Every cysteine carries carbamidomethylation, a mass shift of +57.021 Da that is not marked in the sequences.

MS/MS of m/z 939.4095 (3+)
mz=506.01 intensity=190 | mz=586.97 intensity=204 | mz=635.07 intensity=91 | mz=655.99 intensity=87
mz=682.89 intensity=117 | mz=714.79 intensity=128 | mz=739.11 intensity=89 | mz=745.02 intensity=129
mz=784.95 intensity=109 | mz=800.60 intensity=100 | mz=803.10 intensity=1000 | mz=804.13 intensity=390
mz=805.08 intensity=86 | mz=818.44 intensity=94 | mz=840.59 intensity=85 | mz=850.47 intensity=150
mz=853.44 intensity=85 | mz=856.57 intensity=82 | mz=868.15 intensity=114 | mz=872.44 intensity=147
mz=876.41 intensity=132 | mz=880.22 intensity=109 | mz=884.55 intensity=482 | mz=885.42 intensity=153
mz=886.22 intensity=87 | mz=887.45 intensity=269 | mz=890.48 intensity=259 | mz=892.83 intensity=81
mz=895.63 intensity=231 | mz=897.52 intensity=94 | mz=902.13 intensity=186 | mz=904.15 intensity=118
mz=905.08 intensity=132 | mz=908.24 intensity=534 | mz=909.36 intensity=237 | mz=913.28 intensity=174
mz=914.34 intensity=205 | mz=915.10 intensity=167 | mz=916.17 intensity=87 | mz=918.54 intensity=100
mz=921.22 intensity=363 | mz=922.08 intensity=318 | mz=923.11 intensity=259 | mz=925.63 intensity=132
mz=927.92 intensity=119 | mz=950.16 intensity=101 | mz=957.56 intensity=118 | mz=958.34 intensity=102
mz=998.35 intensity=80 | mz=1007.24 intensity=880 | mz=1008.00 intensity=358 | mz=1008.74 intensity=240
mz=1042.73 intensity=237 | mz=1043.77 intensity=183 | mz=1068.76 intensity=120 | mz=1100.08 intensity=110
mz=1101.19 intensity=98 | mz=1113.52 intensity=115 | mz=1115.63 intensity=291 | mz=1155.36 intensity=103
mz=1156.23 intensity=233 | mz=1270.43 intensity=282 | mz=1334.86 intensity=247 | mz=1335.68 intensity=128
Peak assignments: y4 506.01, b5 586.97, y5 635.07, y7 803.10, y7 13C 804.13, b17-H2O^2 884.55, y17^2 887.45, y8 902.13, b8 914.34, b19^2 1007.24, y21^2 1115.63, b24^2 or y24-H2O^2 1270.43, b25^2 or y25-H2O^2 1334.86
Sequence: EEAEQPTEEPAAEEASSEVPAEKTEE - 0.90
PTMs: none
Elemental formula: C115H178N28O54
Calculated mass: 2815.2043 Da
Cleavages seen: 7 of 25

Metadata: Proteolytic enzyme: trypsin. MS2 fragmentation method: CID. Low-resolution MS/MS; allow 0.5 m/z on fragment masses.